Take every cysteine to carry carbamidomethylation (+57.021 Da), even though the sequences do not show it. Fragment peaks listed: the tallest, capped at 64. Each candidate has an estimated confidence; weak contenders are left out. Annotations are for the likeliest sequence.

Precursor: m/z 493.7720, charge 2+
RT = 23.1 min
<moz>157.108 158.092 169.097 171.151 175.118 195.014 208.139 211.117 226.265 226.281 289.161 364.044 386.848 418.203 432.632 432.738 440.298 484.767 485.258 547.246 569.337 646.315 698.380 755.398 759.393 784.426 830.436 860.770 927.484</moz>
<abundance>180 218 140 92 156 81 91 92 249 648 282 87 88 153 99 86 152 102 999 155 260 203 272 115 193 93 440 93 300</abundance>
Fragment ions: 175.118 is y1 | 289.161 is y3 | 418.203 is y4 | 547.246 is y5 | 646.315 is y6 | 759.393 is y7 | 830.436 is y8 | 440.298 is b4 | 569.337 is b5 | 698.380 is b6 | 755.398 is b7 | 157.108 is y1-H2O | 158.092 is y1-NH3 | 211.117 is b2-NH3 | 484.767 is prec-H2O^2+ | 485.258 is prec-NH3^2+
Proposed sequence: RALVEEGGR
Confidence: 99%
Not ruled out: none found
Mods: none
Molecular formula: C40H71N15O14
Precursor error: -1.1 ppm
Explained intensity: 65%
Cleavages seen: 8 of 8
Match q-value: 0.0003
Protein: Uncharacterized protein (CHLRE_02g093350v5, A0A2K3E1E9)
Position in protein: 110-118
Species: Chlamydomonas reinhardtii
Neutral mass: 985.529 Da

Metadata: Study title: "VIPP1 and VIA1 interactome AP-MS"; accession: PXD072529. Species in the dataset: Synechocystis sp. PCC 6803 and Chlamydomonas reinhardtii. Experimental condition: extract: co-immunoprecipitation eluate, in-gel trypsin digest. Cleaved with trypsin. Fragmentation = HCD.